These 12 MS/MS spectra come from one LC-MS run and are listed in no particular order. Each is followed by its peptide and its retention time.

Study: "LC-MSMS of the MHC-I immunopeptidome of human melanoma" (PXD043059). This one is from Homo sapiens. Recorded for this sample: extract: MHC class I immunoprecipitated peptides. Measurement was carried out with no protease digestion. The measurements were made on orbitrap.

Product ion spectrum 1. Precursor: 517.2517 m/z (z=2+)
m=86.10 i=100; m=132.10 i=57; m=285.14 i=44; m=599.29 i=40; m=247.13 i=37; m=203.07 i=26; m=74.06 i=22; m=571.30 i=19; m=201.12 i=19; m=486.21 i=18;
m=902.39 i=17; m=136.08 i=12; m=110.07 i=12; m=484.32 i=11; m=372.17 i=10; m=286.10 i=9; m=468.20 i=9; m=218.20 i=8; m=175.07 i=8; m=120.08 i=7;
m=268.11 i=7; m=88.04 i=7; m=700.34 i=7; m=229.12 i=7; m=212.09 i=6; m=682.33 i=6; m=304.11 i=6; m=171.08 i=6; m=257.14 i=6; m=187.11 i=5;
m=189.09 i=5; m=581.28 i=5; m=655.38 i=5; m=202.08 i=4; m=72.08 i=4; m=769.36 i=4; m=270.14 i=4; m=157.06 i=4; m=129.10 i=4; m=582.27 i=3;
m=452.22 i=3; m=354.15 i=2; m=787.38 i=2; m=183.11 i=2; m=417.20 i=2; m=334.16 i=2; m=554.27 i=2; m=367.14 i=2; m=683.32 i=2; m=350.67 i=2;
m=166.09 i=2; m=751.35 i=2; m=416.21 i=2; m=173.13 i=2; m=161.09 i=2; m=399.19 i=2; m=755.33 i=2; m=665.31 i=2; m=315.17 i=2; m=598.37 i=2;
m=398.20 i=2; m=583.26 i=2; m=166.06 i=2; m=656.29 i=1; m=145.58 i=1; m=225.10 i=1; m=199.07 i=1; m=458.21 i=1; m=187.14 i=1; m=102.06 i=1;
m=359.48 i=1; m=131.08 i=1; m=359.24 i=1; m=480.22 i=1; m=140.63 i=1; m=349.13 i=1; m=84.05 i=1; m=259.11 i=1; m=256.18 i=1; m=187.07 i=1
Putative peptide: FHSNITSDL, probability 99%
Annotation: 86.10: immonium L/I, 132.10: y1, 285.14: b2, 599.29: b5, 247.13: y2, 203.07: SD internal, 74.06: immonium T, 571.30: a5, 486.21: b4, 902.39: b8, 110.07: immonium H, 372.17: b3, 286.10: TSD-H2O internal, 468.20: b4-H2O, 175.07: SD-CO internal, 120.08: immonium F, 88.04: immonium D, 700.34: b6, 229.12: y2-H2O, 682.33: b6-H2O, 304.11: TSD internal, 171.08: TS-H2O internal, 257.14: a2, 189.09: TS internal, 581.28: b5-H2O, 202.08: SN internal, 769.36: b7-H2O, 582.27: b5-NH3, 452.22: HSNI internal, 354.15: b3-H2O, 787.38: b7, 417.20: y4-H2O, 334.16: y3, 683.32: b6-NH3, 350.67: b6++, 416.21: SNIT internal, 161.09: TS-CO internal, 225.10: HS internal
RT (min): 58.8

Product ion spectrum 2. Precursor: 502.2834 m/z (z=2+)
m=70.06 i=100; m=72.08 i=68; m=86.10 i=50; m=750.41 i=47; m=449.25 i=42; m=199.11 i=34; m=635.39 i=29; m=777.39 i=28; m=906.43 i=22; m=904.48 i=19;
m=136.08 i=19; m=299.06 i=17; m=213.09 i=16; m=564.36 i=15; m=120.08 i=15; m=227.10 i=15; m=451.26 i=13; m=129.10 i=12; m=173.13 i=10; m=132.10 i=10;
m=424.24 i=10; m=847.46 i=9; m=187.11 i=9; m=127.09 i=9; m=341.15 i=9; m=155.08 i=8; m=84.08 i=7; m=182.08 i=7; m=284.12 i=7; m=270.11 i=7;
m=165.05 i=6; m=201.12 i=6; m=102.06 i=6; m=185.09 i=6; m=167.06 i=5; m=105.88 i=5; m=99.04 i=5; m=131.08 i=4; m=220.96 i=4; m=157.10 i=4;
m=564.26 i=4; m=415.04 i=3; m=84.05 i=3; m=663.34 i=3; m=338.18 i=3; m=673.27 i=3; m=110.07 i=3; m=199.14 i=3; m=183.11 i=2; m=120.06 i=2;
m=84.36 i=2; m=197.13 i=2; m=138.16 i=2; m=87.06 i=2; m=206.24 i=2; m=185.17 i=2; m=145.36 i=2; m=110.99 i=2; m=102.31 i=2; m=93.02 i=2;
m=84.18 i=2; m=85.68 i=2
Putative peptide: VGPDAILRY, probability 99%
Annotation: 70.06: immonium P, 72.08: immonium V, 86.10: immonium L/I, 750.41: y6, 635.39: y5, 904.48: y8, 136.08: immonium Y, 213.09: PD internal, 564.36: y4, 451.26: y3, 129.10: a2, 424.24: y7++, 847.46: y7, 127.09: GP-CO internal, 341.15: GPDA internal, 155.08: GP internal, 182.08: y1, 284.12: PDA internal, 270.11: GPD internal, 185.09: PD-CO internal, 157.10: b2, 338.18: y2
RT (min): 71.8

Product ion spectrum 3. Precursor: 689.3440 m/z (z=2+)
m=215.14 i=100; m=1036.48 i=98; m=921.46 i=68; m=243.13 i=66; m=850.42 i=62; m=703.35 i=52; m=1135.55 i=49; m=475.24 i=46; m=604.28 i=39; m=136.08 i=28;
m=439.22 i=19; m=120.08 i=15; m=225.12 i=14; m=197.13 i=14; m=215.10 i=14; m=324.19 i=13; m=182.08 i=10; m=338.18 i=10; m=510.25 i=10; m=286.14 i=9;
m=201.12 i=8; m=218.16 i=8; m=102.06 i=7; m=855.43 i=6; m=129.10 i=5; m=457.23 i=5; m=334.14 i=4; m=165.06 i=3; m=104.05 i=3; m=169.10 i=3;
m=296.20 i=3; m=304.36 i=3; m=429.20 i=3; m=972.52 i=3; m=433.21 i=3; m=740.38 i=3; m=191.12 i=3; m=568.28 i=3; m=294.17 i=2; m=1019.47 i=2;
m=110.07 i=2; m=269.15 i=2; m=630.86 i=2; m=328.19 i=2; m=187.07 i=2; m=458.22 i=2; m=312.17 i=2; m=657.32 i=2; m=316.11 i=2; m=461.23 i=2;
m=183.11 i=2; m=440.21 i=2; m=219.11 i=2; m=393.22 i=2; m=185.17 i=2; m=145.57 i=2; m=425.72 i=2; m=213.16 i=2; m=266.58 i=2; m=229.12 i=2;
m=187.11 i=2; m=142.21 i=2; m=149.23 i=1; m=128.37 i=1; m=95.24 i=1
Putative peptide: ELVDAFVEHRY, probability 99%
Annotation: 215.14: a2, 1036.48: y8, 921.46: y7, 243.13: b2, 850.42: y6, 703.35: y5, 1135.55: y9, 475.24: y3, 604.28: y4, 136.08: immonium Y, 439.22: b4-H2O, 120.08: immonium F, 225.12: b2-H2O, 215.10: VD internal, 324.19: b3-H2O, 182.08: y1, 338.18: y2, 510.25: b5-H2O, 286.14: VDA internal, 201.12: VE-CO internal, 102.06: a1, 457.23: b4, 334.14: DAF internal, 433.21: VDAF internal, 191.12: AF-CO internal, 568.28: y9++, 294.17: HR internal, 110.07: immonium H, 328.19: LVD internal, 187.07: DA internal, 657.32: b6-H2O, 461.23: y7++, 219.11: AF internal, 185.17: LV-CO internal, 425.72: y6++, 213.16: LV internal, 229.12: VE internal, 187.11: VD-CO internal
RT (min): 70.7

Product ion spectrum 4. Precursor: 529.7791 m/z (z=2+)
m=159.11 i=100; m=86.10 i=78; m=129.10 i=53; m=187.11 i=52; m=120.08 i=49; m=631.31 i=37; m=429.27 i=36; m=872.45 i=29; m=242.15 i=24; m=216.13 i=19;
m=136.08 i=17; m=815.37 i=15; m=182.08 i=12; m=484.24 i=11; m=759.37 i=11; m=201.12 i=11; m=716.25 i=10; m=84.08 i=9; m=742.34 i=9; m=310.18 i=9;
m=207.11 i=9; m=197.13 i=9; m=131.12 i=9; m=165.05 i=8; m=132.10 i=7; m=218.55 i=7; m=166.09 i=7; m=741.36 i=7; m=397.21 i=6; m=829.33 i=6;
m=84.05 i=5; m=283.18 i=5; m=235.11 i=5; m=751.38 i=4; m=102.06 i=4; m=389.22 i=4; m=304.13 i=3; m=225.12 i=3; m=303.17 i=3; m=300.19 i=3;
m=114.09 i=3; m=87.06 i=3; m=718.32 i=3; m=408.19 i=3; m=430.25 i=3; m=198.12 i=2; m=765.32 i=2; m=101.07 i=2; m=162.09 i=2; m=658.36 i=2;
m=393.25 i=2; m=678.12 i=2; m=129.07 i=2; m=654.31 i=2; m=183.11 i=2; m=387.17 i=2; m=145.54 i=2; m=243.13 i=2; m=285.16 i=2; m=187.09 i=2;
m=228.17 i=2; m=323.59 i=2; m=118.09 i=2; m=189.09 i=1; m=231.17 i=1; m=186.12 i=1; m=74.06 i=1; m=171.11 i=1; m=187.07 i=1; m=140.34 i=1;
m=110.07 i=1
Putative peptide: SVLQFSSKY, probability 99%
Annotation: 159.11: a2, 86.10: immonium L/I, 187.11: b2, 120.08: immonium F, 631.31: y5, 872.45: y7, 242.15: LQ internal, 216.13: SK internal, 136.08: immonium Y, 182.08: y1, 484.24: y4, 759.37: y6, 84.08: immonium K-NH3, 742.34: y6-NH3, 310.18: y2, 207.11: FS-CO internal, 741.36: y6-H2O, 397.21: y3, 84.05: immonium Q-NH3, 235.11: FS internal, 389.22: LQF internal, 303.17: SSK internal, 300.19: b3, 198.12: SK-H2O internal, 101.07: immonium Q, 285.16: SSK-H2O internal
RT (min): 65.0

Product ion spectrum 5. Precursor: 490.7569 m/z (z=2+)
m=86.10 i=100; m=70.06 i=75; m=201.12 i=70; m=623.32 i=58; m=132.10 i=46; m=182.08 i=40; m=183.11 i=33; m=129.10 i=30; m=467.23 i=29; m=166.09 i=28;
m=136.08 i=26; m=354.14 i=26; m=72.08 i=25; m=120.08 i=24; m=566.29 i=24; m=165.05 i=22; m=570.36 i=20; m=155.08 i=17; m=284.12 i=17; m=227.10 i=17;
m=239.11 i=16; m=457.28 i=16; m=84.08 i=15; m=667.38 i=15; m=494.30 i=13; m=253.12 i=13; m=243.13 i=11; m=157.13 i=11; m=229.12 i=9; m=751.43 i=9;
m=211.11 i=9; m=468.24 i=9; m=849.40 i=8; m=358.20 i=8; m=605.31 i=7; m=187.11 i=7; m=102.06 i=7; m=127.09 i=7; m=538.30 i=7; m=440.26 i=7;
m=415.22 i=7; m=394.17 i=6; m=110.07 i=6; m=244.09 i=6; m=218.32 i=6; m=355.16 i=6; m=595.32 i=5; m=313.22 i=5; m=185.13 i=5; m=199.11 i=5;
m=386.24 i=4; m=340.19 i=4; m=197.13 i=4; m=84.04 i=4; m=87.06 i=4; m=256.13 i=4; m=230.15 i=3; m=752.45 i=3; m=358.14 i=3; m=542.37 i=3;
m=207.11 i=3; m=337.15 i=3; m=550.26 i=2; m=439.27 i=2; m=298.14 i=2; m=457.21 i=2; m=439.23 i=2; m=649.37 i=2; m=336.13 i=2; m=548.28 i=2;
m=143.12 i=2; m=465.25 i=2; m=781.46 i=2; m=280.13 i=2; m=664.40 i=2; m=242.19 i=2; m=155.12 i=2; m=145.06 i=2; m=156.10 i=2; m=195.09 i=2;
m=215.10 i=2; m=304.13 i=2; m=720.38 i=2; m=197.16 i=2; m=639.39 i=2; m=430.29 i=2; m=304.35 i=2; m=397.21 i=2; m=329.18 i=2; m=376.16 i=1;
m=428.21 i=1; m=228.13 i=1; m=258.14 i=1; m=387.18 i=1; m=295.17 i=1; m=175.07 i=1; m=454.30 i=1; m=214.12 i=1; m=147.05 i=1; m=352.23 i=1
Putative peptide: THDLVGPEL, probability 99%
Annotation: 86.10: immonium L/I, 70.06: immonium P, 201.12: DL-CO internal, 623.32: b6, 132.10: y1, 467.23: b4, 354.14: b3, 72.08: immonium V, 566.29: b5, 155.08: GP internal, 284.12: GPE internal, 227.10: PE internal, 239.11: b2, 243.13: y2-H2O, 229.12: DL internal, 849.40: b8, 358.20: y3, 605.31: b6-H2O, 102.06: immonium E, 127.09: GP-CO internal, 538.30: a5, 415.22: y4, 110.07: immonium H, 595.32: a6, 199.11: PE-CO internal, 340.19: y3-H2O, 84.04: immonium E-H2O, 336.13: b3-H2O, 548.28: b5-H2O, 465.25: HDLV internal, 397.21: y4-H2O
RT (min): 63.1

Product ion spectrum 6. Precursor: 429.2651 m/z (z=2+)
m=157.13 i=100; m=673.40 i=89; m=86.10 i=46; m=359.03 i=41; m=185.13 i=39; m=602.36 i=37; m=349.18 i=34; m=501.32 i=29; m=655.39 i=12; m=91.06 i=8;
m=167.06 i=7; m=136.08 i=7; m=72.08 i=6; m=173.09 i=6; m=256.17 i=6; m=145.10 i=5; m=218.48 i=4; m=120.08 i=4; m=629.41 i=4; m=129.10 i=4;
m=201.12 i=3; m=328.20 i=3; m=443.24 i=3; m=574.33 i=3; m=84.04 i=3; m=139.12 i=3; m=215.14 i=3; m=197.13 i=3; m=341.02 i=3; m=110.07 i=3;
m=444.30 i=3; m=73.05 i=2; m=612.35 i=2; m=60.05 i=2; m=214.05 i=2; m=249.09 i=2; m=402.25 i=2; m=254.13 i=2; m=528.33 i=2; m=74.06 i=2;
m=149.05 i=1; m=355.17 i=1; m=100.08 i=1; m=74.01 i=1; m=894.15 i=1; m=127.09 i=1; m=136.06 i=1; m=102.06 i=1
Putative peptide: AIATGGRIV, probability 98%
Annotation: 157.13: a2, 673.40: y7, 86.10: immonium L/I, 185.13: b2, 602.36: y6, 501.32: y5, 655.39: y7-H2O, 72.08: immonium V, 173.09: AT internal, 256.17: b3, 145.10: AT-CO internal, 328.20: y7-H2O++, 444.30: y4, 74.06: immonium T, 100.08: y1-H2O
RT (min): 48.0

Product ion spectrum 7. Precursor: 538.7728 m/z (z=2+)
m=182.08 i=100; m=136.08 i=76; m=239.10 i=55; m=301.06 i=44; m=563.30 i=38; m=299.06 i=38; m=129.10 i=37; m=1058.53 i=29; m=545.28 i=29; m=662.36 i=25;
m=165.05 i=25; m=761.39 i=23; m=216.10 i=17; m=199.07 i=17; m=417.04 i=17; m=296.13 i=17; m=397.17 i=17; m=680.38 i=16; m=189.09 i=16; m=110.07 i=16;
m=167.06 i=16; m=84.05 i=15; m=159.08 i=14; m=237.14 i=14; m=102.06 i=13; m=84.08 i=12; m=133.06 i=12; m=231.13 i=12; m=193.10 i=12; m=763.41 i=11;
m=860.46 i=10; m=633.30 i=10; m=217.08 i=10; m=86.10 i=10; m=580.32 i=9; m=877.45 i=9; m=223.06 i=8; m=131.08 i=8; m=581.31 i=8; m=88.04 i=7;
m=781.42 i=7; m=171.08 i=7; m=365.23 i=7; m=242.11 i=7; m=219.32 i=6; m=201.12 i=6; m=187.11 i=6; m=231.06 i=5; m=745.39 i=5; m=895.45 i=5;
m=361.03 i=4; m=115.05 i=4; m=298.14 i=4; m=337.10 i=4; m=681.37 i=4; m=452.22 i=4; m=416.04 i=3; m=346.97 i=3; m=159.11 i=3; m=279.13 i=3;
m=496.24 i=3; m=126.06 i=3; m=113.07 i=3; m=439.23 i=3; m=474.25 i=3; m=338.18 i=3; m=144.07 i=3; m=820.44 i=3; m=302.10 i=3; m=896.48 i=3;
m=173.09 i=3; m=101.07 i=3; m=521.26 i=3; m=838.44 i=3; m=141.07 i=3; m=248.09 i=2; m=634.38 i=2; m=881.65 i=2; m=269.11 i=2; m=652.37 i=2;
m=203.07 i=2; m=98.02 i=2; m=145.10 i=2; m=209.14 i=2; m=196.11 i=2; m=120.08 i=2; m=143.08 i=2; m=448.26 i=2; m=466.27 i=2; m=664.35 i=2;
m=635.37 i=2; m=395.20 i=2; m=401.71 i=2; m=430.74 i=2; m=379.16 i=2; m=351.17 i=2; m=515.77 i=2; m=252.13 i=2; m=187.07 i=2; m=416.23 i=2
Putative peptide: ESVKHVTGGY, probability 99%
Annotation: 182.08: y1, 136.08: immonium Y, 239.10: y2, 563.30: b5-H2O, 662.36: b6-H2O, 761.39: y7, 216.10: TGG internal, 199.07: b2-H2O, 296.13: y3, 397.17: y4, 680.38: b6, 189.09: a2, 110.07: immonium H, 84.05: immonium E-H2O, 159.08: TG internal, 237.14: HV internal, 102.06: a1, 84.08: immonium K-NH3, 763.41: b7-H2O, 860.46: y8, 633.30: y6, 217.08: b2, 877.45: b9-H2O, 131.08: TG-CO internal, 581.31: b5, 781.42: b7, 365.23: VKH internal, 201.12: VT internal, 187.11: SV internal, 895.45: b9, 115.05: GG internal, 298.14: b3-H2O, 159.11: SV-CO internal, 496.24: y5, 439.23: b9-H2O++, 474.25: y9++, 338.18: HVT internal, 820.44: b8-H2O, 838.44: b8, 141.07: TG-H2O internal, 209.14: HV-CO internal, 395.20: HVTG internal, 430.74: y8++, 379.16: y4-H2O
RT (min): 28.4

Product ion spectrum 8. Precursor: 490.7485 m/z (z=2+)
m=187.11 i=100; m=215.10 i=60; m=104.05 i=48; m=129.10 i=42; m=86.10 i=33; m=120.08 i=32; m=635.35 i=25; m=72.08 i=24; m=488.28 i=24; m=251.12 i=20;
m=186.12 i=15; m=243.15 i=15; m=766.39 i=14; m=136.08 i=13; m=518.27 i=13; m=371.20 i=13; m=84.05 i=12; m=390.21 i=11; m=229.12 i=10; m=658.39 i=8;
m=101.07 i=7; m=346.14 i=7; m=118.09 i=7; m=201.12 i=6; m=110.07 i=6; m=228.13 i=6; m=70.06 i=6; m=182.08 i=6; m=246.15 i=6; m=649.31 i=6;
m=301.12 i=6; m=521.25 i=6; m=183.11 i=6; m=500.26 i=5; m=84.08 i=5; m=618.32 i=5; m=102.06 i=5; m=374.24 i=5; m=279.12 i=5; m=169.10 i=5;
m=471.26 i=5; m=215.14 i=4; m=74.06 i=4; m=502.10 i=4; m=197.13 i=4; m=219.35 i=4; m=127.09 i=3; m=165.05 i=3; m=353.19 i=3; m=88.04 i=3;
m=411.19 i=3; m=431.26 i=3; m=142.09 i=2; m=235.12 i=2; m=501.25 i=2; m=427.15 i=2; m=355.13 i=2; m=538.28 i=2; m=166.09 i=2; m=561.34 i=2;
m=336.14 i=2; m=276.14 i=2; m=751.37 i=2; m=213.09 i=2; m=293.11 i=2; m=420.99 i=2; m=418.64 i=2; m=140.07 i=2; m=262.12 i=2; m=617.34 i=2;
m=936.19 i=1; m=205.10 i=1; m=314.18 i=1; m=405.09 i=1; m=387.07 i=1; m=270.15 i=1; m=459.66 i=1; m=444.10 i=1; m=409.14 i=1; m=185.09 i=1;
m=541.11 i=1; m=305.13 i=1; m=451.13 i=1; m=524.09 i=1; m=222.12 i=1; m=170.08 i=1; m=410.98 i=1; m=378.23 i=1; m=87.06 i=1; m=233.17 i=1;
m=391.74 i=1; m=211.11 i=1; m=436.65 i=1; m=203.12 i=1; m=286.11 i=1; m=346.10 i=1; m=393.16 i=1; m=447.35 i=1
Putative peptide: DVMFGGKQV, probability 99%
Annotation: 187.11: a2, 215.10: b2, 104.05: immonium M, 120.08: immonium F, 635.35: y6, 72.08: immonium V, 488.28: y5, 251.12: MF-CO internal, 186.12: GK internal, 243.15: GGK internal, 766.39: y7, 371.20: GGKQ internal, 84.05: immonium Q-NH3, 390.21: FGGK internal, 229.12: y2-NH3, 101.07: immonium Q, 346.14: b3, 118.09: y1, 228.13: y2-H2O, 246.15: y2, 84.08: immonium K-NH3, 618.32: y6-NH3, 374.24: y3, 279.12: MF internal, 471.26: y5-NH3, 88.04: a1, 431.26: y4, 336.14: MFG internal, 262.12: FGG internal, 205.10: FG internal, 314.18: GKQ internal, 393.16: MFGG internal
RT (min): 59.1

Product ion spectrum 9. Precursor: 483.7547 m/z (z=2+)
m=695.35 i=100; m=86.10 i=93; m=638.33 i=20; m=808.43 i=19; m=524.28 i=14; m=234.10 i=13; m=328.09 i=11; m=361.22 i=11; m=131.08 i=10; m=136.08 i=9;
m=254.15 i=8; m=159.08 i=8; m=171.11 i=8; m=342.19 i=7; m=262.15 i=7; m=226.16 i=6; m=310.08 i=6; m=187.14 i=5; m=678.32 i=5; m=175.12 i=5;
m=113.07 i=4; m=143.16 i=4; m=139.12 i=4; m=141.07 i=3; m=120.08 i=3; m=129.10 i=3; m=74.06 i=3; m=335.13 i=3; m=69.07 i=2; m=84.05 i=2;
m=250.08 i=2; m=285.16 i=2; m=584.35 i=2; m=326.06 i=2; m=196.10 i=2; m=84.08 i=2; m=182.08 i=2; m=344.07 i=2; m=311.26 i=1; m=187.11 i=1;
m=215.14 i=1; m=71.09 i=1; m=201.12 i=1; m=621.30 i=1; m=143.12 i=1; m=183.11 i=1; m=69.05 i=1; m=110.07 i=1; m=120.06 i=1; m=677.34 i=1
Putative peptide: GTIGNYVSR, probability 99%
Annotation: 695.35: y6, 86.10: immonium L/I, 638.33: y5, 808.43: y7, 524.28: y4, 361.22: y3, 131.08: a2, 136.08: immonium Y, 254.15: b3-H2O, 159.08: b2, 171.11: IG internal, 262.15: y2, 187.14: TI-CO internal, 678.32: y6-NH3, 175.12: y1, 141.07: b2-H2O, 74.06: immonium T, 335.13: GNY internal, 187.11: VS internal, 215.14: TI internal, 621.30: y5-NH3, 143.12: IG-CO internal
RT (min): 42.7

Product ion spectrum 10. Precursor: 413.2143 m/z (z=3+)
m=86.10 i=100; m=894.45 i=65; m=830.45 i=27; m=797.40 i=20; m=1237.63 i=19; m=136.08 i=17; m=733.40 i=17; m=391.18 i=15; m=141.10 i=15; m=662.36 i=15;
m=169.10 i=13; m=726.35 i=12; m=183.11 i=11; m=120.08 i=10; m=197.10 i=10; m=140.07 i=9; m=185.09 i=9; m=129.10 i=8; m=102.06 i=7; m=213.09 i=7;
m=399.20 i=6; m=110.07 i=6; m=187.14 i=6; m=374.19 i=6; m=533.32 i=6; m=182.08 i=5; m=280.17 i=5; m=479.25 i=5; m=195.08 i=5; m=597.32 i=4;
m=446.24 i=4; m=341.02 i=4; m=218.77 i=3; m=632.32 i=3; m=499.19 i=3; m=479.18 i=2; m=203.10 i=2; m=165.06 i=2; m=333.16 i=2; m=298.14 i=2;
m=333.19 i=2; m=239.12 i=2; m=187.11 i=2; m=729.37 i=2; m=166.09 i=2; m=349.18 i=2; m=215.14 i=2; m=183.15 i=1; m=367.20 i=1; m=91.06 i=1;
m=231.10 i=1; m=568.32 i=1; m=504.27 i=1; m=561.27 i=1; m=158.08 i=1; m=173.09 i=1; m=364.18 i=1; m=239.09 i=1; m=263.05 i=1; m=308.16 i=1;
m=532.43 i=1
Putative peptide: ETLPAEM[+15.9949]RKF, probability 99%
Annotation: 86.10: immonium L/I, 894.45: y7, 797.40: y6, 1237.63: parent, 733.40: y6-CH4SO, 141.10: PA-CO internal, 662.36: y5-CH4SO, 169.10: PA internal, 726.35: y5, 120.08: immonium F, 102.06: a1, 213.09: b2-H2O, 399.20: y6++, 187.14: TL-CO internal, 533.32: y4-CH4SO, 597.32: y4, 203.10: a2, 298.14: PAE internal, 729.37: PAEM[+15.9949]RK internal, 166.09: y1, 215.14: TL internal, 367.20: y6-CH4SO++, 231.10: b2, 504.27: y8++
RT (min): 43.5

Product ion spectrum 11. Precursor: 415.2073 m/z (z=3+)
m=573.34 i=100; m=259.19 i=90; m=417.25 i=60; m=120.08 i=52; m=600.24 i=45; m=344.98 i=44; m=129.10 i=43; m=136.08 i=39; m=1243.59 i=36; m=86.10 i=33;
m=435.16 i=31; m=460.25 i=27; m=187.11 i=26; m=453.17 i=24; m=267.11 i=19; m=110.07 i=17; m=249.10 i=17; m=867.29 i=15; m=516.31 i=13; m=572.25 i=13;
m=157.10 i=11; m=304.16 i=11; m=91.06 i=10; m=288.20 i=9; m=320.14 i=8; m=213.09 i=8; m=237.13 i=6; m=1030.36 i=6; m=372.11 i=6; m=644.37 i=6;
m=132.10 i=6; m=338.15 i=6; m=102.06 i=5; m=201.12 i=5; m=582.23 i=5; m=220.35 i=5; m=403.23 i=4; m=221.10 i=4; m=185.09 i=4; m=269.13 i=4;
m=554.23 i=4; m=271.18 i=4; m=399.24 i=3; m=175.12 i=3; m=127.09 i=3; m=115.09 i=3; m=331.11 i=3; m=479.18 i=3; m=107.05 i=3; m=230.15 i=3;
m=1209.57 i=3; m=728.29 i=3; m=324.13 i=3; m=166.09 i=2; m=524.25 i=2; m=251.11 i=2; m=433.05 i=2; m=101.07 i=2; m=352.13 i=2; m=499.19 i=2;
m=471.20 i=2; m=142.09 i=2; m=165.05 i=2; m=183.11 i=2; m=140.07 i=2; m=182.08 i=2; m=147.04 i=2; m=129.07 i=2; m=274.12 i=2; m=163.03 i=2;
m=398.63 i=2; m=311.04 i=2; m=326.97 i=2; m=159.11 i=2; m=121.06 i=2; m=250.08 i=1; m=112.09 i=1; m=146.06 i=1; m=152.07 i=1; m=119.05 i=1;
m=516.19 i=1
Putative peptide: EHADFAGVERL, probability 99%
Annotation: 573.34: y5, 417.25: y3, 120.08: immonium F, 600.24: b5, 129.10: GV-CO internal, 86.10: immonium L/I, 435.16: b4-H2O, 453.17: b4, 267.11: b2, 110.07: immonium H, 249.10: b2-H2O, 516.31: y4, 572.25: a5, 157.10: GV internal, 288.20: y2, 320.14: b3-H2O, 644.37: y6, 132.10: y1, 338.15: b3, 102.06: a1, 582.23: b5-H2O, 271.18: y2-NH3, 399.24: y3-H2O, 728.29: b7, 324.13: HAD internal, 101.07: AG-CO internal, 471.20: HADF internal, 129.07: AG internal, 112.09: immonium R-NH3
RT (min): 58.0

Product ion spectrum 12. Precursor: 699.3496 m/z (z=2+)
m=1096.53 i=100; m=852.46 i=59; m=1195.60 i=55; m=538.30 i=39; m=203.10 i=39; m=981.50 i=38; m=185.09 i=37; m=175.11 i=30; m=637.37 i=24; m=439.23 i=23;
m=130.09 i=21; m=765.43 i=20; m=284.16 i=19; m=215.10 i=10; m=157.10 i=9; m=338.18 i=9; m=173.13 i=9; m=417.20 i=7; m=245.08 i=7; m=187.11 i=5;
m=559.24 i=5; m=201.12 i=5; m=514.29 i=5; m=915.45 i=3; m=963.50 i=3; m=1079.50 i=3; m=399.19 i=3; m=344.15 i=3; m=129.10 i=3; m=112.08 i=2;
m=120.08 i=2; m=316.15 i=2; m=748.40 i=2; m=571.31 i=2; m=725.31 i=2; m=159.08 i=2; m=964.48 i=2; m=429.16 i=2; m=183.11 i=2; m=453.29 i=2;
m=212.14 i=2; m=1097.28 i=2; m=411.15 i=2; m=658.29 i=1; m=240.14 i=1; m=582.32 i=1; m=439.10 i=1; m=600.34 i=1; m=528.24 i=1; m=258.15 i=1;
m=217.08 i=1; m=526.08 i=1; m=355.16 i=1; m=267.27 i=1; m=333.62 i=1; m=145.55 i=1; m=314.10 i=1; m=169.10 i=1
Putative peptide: TTVDESQVVTRY, probability 99%
Annotation: 1096.53: y9, 852.46: y7, 1195.60: y10, 538.30: y4, 203.10: b2, 981.50: y8, 185.09: b2-H2O, 175.11: a2, 637.37: y5, 439.23: y3, 765.43: y6, 284.16: b3-H2O, 215.10: VD internal, 338.18: y2, 173.13: TV-CO internal, 417.20: b4, 245.08: DE internal, 187.11: VD-CO internal, 201.12: TV internal, 963.50: y8-H2O, 1079.50: y9-NH3, 399.19: b4-H2O, 344.15: VDE internal, 316.15: TVD internal, 748.40: y6-NH3, 964.48: y8-NH3, 183.11: TV-H2O internal, 528.24: b5-H2O, 258.15: TR internal, 217.08: ES internal
RT (min): 53.2